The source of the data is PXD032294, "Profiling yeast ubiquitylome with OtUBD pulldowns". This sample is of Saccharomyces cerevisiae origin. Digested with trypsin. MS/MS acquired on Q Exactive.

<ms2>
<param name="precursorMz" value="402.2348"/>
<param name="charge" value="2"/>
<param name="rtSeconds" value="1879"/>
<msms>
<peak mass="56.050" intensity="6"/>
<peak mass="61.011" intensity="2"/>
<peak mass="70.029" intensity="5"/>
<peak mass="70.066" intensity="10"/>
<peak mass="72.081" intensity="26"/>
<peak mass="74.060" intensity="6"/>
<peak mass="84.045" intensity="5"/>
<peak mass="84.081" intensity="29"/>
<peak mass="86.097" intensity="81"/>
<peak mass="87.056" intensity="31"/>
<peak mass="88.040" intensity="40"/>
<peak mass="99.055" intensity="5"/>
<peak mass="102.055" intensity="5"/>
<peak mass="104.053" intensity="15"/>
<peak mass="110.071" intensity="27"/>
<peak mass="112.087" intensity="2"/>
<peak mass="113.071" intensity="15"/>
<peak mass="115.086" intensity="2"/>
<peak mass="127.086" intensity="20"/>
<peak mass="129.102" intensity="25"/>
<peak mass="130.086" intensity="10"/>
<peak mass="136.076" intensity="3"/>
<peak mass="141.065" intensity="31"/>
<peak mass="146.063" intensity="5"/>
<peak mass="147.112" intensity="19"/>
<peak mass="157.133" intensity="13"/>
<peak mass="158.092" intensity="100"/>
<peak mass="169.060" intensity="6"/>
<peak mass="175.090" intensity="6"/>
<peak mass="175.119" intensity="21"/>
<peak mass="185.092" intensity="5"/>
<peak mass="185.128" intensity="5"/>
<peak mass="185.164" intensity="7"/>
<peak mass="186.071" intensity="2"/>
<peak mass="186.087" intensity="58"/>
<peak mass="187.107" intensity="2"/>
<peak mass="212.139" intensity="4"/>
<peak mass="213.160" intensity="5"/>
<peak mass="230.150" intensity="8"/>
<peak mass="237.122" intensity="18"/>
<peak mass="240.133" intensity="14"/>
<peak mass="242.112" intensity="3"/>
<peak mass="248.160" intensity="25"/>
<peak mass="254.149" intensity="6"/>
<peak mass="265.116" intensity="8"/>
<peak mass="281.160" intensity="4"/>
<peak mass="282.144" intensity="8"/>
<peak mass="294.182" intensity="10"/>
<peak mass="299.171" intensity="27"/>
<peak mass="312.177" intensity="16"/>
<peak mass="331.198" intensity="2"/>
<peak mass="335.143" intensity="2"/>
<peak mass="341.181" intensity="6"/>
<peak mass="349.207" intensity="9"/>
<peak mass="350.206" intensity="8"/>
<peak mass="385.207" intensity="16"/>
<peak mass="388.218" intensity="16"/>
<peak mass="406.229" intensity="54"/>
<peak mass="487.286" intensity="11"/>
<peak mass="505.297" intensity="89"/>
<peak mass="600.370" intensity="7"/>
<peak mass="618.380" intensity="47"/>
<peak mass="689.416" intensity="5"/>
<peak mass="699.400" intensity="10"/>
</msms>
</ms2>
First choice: NAIVGTTK, probability 99%
Intensity explained: 67%; Cleavages seen: 7 of 7; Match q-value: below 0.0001; Taxon: Saccharomyces cerevisiae
Marked peaks: 72.081 [V immonium]; 74.060 [T immonium]; 84.081 [K-17 immonium]; 86.097 [L/I immonium]; 87.056 [a1]; 129.102 [y1-18]; 130.086 [y1-17]; 147.112 [y1]; 157.133 [internal-AI-28]; 158.092 [a2]; 169.060 [b2-17]; 185.128 [internal-AI]; 185.164 [internal-IV-28]; 186.087 [b2]; 213.160 [internal-IV]; 230.150 [y2-18]; 248.160 [y2]; 281.160 [b3-18]; 282.144 [b3-17]; 299.171 [b3]; 331.198 [y3-18]; 349.207 [y3]; 388.218 [y4-18]; 406.229 [y4]; 487.286 [y5-18]; 505.297 [y5]; 600.370 [y6-18]; 618.380 [y6]; 689.416 [y7]